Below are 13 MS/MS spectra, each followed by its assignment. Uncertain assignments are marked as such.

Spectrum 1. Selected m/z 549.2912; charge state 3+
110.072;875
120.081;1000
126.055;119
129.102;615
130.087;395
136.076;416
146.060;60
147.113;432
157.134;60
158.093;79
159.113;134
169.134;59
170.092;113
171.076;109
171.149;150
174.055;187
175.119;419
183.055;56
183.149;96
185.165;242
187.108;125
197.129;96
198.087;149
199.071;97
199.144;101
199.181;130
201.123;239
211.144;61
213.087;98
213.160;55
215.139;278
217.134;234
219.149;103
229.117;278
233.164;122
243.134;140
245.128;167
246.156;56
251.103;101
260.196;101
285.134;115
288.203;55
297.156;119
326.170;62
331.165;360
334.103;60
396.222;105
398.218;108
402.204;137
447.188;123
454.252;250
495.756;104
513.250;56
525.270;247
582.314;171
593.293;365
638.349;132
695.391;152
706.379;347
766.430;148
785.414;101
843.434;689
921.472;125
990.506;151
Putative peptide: QSVVELFHIDW(diox)IK [0.85]; another sequence or form [0.15]
Ions assigned: 110.072 = immonium H, 120.081 = immonium F, 129.102 = y1-H2O, 130.087 = y1-NH3, 147.113 = y1, 159.113 = internal SV-CO, 171.149 = internal VV-CO, 187.108 = internal SV, 198.087 = b2-H2O, 199.071 = b2-NH3, 199.144 = internal VV, 201.123 = internal VE-CO, 215.139 = internal EL-CO, 229.117 = internal VE, 243.134 = internal EL, 260.196 = y2, 285.134 = internal FH, 334.103 = internal DW(diox), 396.222 = b4-H2O, 398.218 = internal LFH, 447.188 = internal IDW(diox), 495.756 = y7 2+, 525.270 = b5-H2O, 593.293 = y4, 638.349 = b6-H2O, 706.379 = y5, 785.414 = b7-H2O, 843.434 = y6, 990.506 = y7

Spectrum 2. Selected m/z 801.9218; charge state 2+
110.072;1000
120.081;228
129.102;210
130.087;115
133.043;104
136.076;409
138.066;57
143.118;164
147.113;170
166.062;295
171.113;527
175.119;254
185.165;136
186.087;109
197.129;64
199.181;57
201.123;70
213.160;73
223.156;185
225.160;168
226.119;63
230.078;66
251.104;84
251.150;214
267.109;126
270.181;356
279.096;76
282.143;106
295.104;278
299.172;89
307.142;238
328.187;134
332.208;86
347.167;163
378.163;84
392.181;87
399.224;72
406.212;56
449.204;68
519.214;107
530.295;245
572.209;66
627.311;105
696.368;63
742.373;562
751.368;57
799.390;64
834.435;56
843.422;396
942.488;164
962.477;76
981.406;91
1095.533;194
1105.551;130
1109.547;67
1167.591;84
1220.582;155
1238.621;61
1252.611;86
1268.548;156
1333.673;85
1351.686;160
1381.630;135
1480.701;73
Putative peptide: VAVLDYVTPS(fo)PQGTK [0.90]
Ions assigned: 129.102 = y1-H2O, 130.087 = y1-NH3, 136.076 = immonium Y, 143.118 = a2, 147.113 = y1, 171.113 = b2, 270.181 = b3, 328.187 = internal VLD, 378.163 = internal DYV, 392.181 = internal LDY, 399.224 = internal AVLD, 530.295 = y5, 627.311 = y6-H2O, 742.373 = y7, 843.422 = y8, 942.488 = y9, 1105.551 = y10, 1220.582 = y11, 1333.673 = y12

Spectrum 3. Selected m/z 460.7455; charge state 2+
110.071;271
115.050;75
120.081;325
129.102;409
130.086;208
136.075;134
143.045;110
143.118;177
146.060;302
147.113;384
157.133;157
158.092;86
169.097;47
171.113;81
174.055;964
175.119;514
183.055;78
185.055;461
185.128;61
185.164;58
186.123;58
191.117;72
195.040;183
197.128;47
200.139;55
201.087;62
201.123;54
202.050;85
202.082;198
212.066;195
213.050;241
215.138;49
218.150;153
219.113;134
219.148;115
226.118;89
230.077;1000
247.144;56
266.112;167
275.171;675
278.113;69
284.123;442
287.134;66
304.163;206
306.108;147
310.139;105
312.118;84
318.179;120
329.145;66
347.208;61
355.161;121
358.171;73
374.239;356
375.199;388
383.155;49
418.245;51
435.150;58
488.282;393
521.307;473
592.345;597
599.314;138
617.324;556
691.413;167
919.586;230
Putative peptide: NN(deam)VAFVGAK [0.50]; N(deam)NVAFVGAK [0.45]
Same sequence; the site is what is uncertain.
Ions assigned, taking the likeliest candidate: 120.081 = immonium F, 129.102 = y1-H2O, 130.086 = y1-NH3, 147.113 = y1, 200.139 = y2-H2O, 201.123 = y2-NH3, 202.082 = a2, 212.066 = b2-H2O, 213.050 = b2-NH3, 218.150 = y2, 230.077 = b2, 275.171 = y3, 304.163 = internal FVG, 312.118 = b3-NH3, 318.179 = internal VAF, 329.145 = b3, 374.239 = y4, 375.199 = internal AFVG, 383.155 = b4-NH3, 521.307 = y5, 592.345 = y6, 691.413 = y7

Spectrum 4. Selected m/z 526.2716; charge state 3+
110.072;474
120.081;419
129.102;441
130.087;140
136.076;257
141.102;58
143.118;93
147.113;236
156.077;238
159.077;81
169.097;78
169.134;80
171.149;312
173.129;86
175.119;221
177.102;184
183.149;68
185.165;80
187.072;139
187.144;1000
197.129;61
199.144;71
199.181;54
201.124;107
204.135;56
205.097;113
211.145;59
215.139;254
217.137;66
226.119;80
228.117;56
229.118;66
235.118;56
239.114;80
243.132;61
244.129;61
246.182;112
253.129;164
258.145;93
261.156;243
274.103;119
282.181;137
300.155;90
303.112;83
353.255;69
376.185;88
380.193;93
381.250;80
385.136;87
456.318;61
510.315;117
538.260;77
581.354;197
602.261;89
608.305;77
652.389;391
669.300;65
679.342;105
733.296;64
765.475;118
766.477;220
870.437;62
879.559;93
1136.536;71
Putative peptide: VVELHEAYFIDNK [0.90]
Ions assigned: 110.072 = immonium H, 120.081 = immonium F, 129.102 = y1-H2O, 130.087 = y1-NH3, 136.076 = immonium Y, 147.113 = y1, 171.149 = a2, 199.144 = b2, 244.129 = y2-NH3, 261.156 = y2, 376.185 = y3, 380.193 = internal ELH, 870.437 = y7, 1136.536 = y9

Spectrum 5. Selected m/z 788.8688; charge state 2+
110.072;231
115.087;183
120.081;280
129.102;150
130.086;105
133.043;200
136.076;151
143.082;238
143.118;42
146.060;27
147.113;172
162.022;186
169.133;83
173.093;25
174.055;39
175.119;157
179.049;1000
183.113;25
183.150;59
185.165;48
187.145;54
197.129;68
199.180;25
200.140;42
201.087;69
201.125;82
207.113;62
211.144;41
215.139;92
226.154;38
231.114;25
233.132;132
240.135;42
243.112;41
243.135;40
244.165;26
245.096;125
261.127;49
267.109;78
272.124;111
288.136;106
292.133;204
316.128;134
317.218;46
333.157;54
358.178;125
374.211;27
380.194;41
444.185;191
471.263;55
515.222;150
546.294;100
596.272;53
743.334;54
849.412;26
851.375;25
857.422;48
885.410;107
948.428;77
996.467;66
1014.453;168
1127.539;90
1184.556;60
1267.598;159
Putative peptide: AAEFDTLHELGTIC(cam) [0.99]
Ions assigned: 110.072 = immonium H, 115.087 = a2, 120.081 = immonium F, 133.043 = immonium C(cam), 143.082 = b2, 173.093 = internal AE-CO, 179.049 = y1, 187.145 = internal TL-CO, 197.129 = internal TL-H2O, 201.087 = internal AE, 215.139 = internal TL, 243.135 = internal EL, 267.109 = internal HE, 272.124 = b3, 292.133 = y2, 380.194 = internal LHE, 885.410 = b8, 1014.453 = b9, 1127.539 = b10, 1184.556 = b11, 1267.598 = b12-H2O

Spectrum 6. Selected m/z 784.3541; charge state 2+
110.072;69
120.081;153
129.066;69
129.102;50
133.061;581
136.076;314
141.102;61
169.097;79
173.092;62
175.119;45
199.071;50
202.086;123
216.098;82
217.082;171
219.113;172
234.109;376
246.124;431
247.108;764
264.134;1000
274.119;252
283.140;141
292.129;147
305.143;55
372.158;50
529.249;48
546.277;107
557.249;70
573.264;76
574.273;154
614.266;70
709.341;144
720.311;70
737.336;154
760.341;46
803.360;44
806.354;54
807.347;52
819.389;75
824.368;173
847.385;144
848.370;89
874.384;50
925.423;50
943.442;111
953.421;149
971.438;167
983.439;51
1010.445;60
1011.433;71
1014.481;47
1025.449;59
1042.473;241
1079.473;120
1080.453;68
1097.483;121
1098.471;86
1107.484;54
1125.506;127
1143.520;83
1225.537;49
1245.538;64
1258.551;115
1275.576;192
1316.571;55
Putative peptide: QYPANGPHYSFATN as its M+1 isotope [0.90]
Ions assigned: 110.072 = immonium H, 120.081 = immonium F, 133.061 = y1, 136.076 = immonium Y, 141.102 = internal PA-CO, 169.097 = internal PA, 173.092 = internal AT, 216.098 = y2-H2O, 217.082 = y2-NH3, 219.113 = internal FA, 234.109 = y2, 264.134 = a2, 274.119 = b2-H2O, 283.140 = internal PAN, 292.129 = b2, 305.143 = y3, 372.158 = b3-NH3, 574.273 = internal PANGPH, 847.385 = b8-H2O, 848.370 = b8-NH3, 1010.445 = b9-H2O, 1011.433 = b9-NH3, 1097.483 = b10-H2O, 1098.471 = b10-NH3, 1107.484 = y10, 1245.538 = b11-NH3, 1258.551 = y12-NH3, 1275.576 = y12, 1316.571 = b12-NH3

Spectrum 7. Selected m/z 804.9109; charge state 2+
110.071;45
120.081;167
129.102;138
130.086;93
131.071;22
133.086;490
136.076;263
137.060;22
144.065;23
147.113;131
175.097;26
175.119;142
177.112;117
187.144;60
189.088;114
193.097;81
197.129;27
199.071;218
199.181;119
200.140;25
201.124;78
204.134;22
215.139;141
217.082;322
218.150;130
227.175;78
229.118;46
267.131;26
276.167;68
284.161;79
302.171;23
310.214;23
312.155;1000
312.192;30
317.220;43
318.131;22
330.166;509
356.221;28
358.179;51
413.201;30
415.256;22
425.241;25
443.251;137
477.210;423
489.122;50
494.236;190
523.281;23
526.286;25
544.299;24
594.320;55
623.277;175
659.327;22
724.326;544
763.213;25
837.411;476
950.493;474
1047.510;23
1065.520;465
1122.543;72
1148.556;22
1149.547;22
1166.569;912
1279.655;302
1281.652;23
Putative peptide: DTLLTDLLTEW(diox)TR [0.90]
Ions assigned: 175.119 = y1, 187.144 = internal TL-CO, 189.088 = a2, 197.129 = internal TL-H2O, 199.071 = b2-H2O, 199.181 = internal LL-CO, 201.124 = internal DL-CO, 215.139 = internal TL, 217.082 = b2, 227.175 = internal LL, 229.118 = internal DL, 276.167 = y2, 302.171 = a3, 312.155 = b3-H2O, 330.166 = b3, 415.256 = a4, 425.241 = b4-H2O, 443.251 = b4, 477.210 = y3-NH3, 494.236 = y3, 526.286 = b5-H2O, 544.299 = b5, 623.277 = y4, 659.327 = b6, 724.326 = y5, 837.411 = y6, 950.493 = y7, 1047.510 = y8-H2O, 1065.520 = y8, 1148.556 = y9-H2O, 1149.547 = y9-NH3, 1166.569 = y9, 1279.655 = y10

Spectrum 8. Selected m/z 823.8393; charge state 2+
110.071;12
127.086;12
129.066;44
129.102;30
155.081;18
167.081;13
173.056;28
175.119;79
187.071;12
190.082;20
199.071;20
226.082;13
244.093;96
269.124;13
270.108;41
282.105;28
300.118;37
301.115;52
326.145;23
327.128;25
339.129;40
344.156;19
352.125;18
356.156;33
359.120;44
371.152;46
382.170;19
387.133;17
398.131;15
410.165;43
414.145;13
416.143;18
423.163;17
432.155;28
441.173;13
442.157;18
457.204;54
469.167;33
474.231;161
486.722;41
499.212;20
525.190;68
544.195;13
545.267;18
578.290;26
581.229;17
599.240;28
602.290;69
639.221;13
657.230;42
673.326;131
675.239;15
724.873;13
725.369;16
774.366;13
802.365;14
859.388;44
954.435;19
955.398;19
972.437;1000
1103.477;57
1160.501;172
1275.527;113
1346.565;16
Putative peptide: GADGADGMP(ox)GEAGAP(ox)GER [0.75]; another sequence or form [0.25]
Ions assigned: 129.066 = b2, 173.056 = internal DG, 175.119 = y1, 187.071 = internal AD, 226.082 = b3-H2O, 244.093 = b3, 300.118 = internal P(ox)GE, 301.115 = b4, 344.156 = y3-NH3, 359.120 = internal DGAD, 457.204 = y4-NH3, 469.167 = b6-H2O, 474.231 = y4, 486.722 = y10 2+, 499.212 = internal P(ox)GEAGA, 544.195 = b7, 545.267 = y5, 602.290 = y6, 657.230 = b8-H2O, 673.326 = y7, 675.239 = b8, 802.365 = y8, 859.388 = y9, 954.435 = y10-H2O, 972.437 = y10, 1103.477 = y11, 1160.501 = y12, 1275.527 = y13, 1346.565 = y14

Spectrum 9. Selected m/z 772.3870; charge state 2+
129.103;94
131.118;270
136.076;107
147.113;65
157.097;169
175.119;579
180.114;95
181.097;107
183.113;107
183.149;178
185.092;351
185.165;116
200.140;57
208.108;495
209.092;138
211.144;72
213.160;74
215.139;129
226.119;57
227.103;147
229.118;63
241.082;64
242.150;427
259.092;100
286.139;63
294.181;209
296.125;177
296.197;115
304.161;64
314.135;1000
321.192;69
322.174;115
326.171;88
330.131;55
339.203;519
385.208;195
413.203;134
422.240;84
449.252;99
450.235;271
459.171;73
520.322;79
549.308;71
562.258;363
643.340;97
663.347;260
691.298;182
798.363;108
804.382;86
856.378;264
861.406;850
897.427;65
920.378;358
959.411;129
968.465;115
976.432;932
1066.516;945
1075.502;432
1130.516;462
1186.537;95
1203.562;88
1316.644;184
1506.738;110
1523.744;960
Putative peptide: QPLQVN(deam)GIEGGGTDR as its M+2 isotope [0.90]
Ions assigned: 175.119 = y1, 183.149 = internal PL-CO, 208.108 = b2-H2O, 209.092 = b2-NH3, 211.144 = internal PL, 226.119 = b2, 242.150 = internal LQ, 286.139 = internal N(deam)GI, 321.192 = b3-H2O, 322.174 = b3-NH3, 339.203 = b3, 385.208 = internal VN(deam)GI, 449.252 = b4-H2O, 450.235 = b4-NH3, 549.308 = b5-NH3, 562.258 = y6, 663.347 = b6-H2O, 691.298 = y7, 804.382 = y8, 861.406 = y9, 959.411 = y10-NH3, 976.432 = y10, 1075.502 = y11, 1186.537 = y12-NH3, 1203.562 = y12, 1316.644 = y13

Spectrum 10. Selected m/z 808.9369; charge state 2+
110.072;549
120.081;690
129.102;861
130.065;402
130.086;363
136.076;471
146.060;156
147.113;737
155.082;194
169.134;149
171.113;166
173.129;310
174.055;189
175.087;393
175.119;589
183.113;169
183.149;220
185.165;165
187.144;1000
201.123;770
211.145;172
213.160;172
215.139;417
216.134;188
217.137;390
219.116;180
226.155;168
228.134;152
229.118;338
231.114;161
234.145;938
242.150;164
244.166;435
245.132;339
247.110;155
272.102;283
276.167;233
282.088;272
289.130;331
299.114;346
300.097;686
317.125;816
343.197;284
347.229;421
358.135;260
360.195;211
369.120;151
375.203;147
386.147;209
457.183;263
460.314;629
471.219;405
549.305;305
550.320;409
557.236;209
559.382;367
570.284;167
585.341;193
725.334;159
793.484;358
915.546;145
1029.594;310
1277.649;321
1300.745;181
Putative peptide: NW(ox)SALNDQIVLLSK [0.75]; another sequence or form [0.25]
Ions assigned: 129.102 = y1-H2O, 130.086 = y1-NH3, 147.113 = y1, 216.134 = y2-H2O, 234.145 = y2, 289.130 = a2, 299.114 = b2-H2O, 300.097 = b2-NH3, 317.125 = b2, 347.229 = y3, 358.135 = internal NDQ, 386.147 = b3-H2O, 457.183 = b4-H2O, 460.314 = y4, 471.219 = internal LNDQ, 559.382 = y5, 915.546 = y8, 1029.594 = y9, 1300.745 = y12

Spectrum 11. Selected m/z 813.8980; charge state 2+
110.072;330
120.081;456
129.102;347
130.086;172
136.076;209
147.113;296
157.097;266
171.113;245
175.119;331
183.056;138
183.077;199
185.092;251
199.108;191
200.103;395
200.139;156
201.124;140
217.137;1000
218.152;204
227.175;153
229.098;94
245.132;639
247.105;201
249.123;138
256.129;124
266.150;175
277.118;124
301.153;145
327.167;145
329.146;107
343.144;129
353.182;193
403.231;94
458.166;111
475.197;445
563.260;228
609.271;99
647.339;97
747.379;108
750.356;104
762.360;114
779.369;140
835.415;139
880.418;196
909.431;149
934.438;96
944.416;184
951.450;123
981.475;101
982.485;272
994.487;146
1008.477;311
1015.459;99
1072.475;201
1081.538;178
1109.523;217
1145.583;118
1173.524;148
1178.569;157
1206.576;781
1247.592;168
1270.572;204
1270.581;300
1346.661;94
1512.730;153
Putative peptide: AQTSSAVFSAIC(cam)NAAK as its M+1 isotope [0.90]
Ions assigned: 120.081 = immonium F, 129.102 = y1-H2O, 130.086 = y1-NH3, 147.113 = y1, 183.077 = b2-NH3, 200.103 = b2, 200.139 = y2-H2O, 201.124 = y2-NH3, 218.152 = y2, 301.153 = b3, 403.231 = y4, 563.260 = y5, 747.379 = y7, 981.475 = y9, 982.485 = y9 isotope

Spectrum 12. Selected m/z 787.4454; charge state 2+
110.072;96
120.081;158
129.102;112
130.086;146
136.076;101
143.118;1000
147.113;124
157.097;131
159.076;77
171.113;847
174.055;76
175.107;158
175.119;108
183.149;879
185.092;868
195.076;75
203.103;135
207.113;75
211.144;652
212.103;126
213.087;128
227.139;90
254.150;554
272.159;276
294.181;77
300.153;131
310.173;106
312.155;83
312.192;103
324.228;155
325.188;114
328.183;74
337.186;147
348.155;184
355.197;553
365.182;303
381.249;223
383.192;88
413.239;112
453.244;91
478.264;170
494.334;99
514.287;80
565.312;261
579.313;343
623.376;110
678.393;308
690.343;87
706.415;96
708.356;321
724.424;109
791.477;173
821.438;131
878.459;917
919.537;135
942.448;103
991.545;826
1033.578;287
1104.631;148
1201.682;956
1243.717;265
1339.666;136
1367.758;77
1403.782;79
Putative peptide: AVTTPIIGIETLW(diox)K [0.90]
Ions assigned: 129.102 = y1-H2O, 130.086 = y1-NH3, 143.118 = a2, 147.113 = y1, 171.113 = b2, 175.107 = internal TT-CO, 183.149 = internal PI-CO, 185.092 = internal TT-H2O, 203.103 = internal TT, 211.144 = internal PI, 254.150 = b3-H2O, 272.159 = b3, 294.181 = internal TPI-H2O, 300.153 = internal TTP, 312.192 = internal TPI, 324.228 = internal PII, 348.155 = y2-NH3, 355.197 = b4-H2O, 365.182 = y2, 381.249 = internal PIIG, 413.239 = internal TTPI, 478.264 = y3, 494.334 = internal PIIGI, 579.313 = y4, 623.376 = internal PIIGIE, 690.343 = y5-H2O, 708.356 = y5, 821.438 = y6, 878.459 = y7, 991.545 = y8, 1104.631 = y9, 1201.682 = y10, 1403.782 = y12

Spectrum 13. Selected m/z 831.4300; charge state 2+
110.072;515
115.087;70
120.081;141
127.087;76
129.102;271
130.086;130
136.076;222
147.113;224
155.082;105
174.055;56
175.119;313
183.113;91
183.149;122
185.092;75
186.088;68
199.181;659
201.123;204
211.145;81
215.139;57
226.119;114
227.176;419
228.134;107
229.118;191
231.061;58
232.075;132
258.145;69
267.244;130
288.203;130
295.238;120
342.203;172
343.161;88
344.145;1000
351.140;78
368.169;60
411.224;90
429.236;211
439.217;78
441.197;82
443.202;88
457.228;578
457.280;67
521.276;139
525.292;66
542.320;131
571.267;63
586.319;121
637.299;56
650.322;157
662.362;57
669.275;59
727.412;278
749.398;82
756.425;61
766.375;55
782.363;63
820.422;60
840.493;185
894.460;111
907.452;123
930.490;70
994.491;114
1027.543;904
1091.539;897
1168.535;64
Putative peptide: ILDDLPSSAVEM(ox)QVK as its M+1 isotope [0.99]
Ions assigned: 129.102 = y1-H2O, 130.086 = y1-NH3, 147.113 = y1, 199.181 = a2, 227.176 = b2, 258.145 = internal SAV, 342.203 = b3, 343.161 = internal PSSA, 344.145 = internal LDD, 429.236 = a4, 439.217 = b4-H2O, 441.197 = internal DDLP, 457.228 = b4, 457.280 = y4-CH4SO, 521.276 = y4, 586.319 = y5-CH4SO, 650.322 = y5, 756.425 = y7-CH4SO, 820.422 = y7, 894.460 = b9-H2O, 907.452 = y8, 930.490 = y9-CH4SO, 994.491 = y9, 1027.543 = y10-CH4SO, 1091.539 = y10

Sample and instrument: The study's record names Spodoptera frugiperda and Trichoplusia ni. Peptides were generated by digestion with trypsin. Charge deconvolution was applied to those fragments whose charge was readable.